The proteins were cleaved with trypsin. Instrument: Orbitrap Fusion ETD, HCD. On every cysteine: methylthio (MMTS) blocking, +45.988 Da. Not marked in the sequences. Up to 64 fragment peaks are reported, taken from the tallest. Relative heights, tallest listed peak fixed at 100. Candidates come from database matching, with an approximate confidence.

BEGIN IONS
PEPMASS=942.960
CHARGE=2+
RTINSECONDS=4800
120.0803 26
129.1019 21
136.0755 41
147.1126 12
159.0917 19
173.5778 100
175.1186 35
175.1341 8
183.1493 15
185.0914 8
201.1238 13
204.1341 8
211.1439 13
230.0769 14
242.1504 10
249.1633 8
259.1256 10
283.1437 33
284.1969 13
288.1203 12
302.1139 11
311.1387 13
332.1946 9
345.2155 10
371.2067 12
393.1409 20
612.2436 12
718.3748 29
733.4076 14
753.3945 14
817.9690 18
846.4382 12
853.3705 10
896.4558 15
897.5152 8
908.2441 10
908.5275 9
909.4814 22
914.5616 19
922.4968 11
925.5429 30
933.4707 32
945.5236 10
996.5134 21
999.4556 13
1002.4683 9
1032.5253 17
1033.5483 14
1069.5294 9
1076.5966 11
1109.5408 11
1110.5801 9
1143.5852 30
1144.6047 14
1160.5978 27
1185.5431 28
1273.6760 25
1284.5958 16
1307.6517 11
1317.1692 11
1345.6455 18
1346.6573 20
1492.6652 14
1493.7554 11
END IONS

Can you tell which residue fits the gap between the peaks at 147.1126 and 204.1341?
The spacing of 57.0215 matches glycine (G), whose residue mass is 57.0215.

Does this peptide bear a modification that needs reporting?
No.

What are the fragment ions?
mz,ion
120.0803,Imm-F
129.1019,y1-18
136.0755,Imm-Y
147.1126,y1
159.0917,Imm-W
204.1341,y2
283.1437,a2
311.1387,b2
332.1946,y3
612.2436,b4
846.4382,y8
933.4707,y9
1032.5253,y10
1143.5852,y11-17
1160.5978,y11
1273.6760,y12

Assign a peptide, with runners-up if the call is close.
1) YFWDIQVSDNTALQGK | firm

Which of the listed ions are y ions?
y1, y2, y3, y8, y9, y10, y11 and y12.

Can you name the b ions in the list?
b2 and b4.